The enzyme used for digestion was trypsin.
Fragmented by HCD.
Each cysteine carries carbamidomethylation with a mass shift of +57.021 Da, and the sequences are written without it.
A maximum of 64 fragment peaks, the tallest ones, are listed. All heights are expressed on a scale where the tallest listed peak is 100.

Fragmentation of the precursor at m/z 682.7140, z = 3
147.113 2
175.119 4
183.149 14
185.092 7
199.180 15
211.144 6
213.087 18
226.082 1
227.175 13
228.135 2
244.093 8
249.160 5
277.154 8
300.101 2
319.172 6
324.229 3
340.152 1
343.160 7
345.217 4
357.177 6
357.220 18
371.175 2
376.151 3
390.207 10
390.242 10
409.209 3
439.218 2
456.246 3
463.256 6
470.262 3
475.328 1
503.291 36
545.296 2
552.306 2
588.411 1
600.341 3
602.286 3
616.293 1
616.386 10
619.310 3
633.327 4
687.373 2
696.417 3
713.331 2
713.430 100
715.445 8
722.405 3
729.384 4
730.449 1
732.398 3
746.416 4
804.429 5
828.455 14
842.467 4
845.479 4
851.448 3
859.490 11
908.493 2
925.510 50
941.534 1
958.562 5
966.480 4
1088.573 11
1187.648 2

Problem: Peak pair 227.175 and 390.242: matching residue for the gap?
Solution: It works out to 163.067, which fits tyrosine (Y) (residue mass 163.063).

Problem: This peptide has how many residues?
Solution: Residues: 18.

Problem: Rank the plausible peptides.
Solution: ILYLLNEVYPDPILAGSR
Posterior probability: 0.99

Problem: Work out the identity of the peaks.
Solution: 713.430 -> y7+ | 925.510 -> y9+ | 503.291 -> y5+ | 357.220 -> y7++ | 213.087 -> int PD | 199.180 -> a2+ | 828.455 -> y8+ | 183.149 -> int PI-CO | 227.175 -> b2+ | 1088.573 -> y10+ | 859.490 -> b7+ | 390.242 -> b3+ | 390.207 -> y4+ | 616.386 -> y6+ | 277.154 -> int LY | 244.093 -> int NE | 185.092 -> int PD-CO | 343.160 -> int NEV | 319.172 -> y3+ | 211.144 -> int PI | 357.177 -> int LNE | 463.256 -> y9++ | 249.160 -> int LY-CO | 958.562 -> b8+ | 175.119 -> y1+ | 842.467 -> b7-NH3+ | 470.262 -> int LLNE | 456.246 -> int LNEV | 376.151 -> int YPD | 324.229 -> int PIL | 228.135 -> int LN | 908.493 -> y9-NH3+ | 1187.648 -> y11+ | 226.082 -> int NE-H2O | 941.534 -> b8-NH3+ | 730.449 -> b6+

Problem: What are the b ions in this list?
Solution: b2, b3, b6, b7 and b8.